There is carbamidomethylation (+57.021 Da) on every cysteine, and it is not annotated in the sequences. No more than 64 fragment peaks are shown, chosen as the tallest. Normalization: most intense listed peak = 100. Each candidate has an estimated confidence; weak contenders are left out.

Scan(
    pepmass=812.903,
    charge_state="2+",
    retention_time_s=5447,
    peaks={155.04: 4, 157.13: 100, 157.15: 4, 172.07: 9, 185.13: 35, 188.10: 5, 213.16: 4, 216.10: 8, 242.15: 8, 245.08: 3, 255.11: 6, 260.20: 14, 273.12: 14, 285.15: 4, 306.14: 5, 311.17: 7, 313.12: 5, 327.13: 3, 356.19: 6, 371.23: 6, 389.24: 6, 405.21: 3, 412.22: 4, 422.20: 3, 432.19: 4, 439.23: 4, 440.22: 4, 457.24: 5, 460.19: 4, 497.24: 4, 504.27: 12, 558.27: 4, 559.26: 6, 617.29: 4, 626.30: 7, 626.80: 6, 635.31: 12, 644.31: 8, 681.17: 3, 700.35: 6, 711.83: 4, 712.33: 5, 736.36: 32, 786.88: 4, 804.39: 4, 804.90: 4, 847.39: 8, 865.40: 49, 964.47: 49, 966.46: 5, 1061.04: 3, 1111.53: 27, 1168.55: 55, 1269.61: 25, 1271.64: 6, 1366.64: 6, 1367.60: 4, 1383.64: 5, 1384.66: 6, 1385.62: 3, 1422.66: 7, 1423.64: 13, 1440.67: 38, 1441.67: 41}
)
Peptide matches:
1. AIGNTGFVETMDELK: 90%
Calculated mass: 1623.7814 Da | Matched intensity: 87% | Cleavages seen: 12 of 14 | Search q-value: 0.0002 | Protein: Vitellogenin (RvY_01318-1, A0A1D1UN12) | Protein positions: 609-623 | Organism: Ramazzottius varieornatus | Measured neutral mass: 1623.791 Da | Residues the ladder does not order: A1-I2, L14-K15
Fragment annotation: 260.20 is y2; 389.24 is y3; 504.27 is y4; 635.31 is y5; 736.36 is y6; 865.40 is y7; 964.47 is y8; 1111.53 is y9; 1168.55 is y10; 1269.61 is y11; 1383.64 is y12; 1440.67 is y13; 185.13 is b2; 242.15 is b3; 356.19 is b4; 457.24 is b5; 371.23 is y3-18; 617.29 is y5-18; 847.39 is y7-18; 626.30 is y11-18^2; 626.80 is y11-17^2; 1422.66 is y13-18; 1423.64 is y13-17; 711.83 is y13-18^2; 712.33 is y13-17^2; 439.23 is b5-18; 497.24 is b6-17; 644.31 is b7-17; 157.13 is a2; 804.39 is prec-17^2; 172.07 is internal-GN; 188.10 is internal-NT-28; 216.10 is internal-NT; 245.08 is internal-DE; 255.11 is internal-GNT-18; 273.12 is internal-GNT; 285.15 is internal-IGN; 306.14 is internal-TGF; 405.21 is internal-TGFV; 1384.66 is y12 iso1; 1441.67 is y13 iso1

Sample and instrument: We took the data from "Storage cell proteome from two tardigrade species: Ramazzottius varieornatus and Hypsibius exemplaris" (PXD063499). The study's record names Ramazzottius varieornatus and Hypsibius exemplaris. The sample: material: storage cells; treatment: starved 48 h. The peptides come from proteins digested with trypsin. Instrument: Orbitrap Exploris 480 (fragmentation by HCD).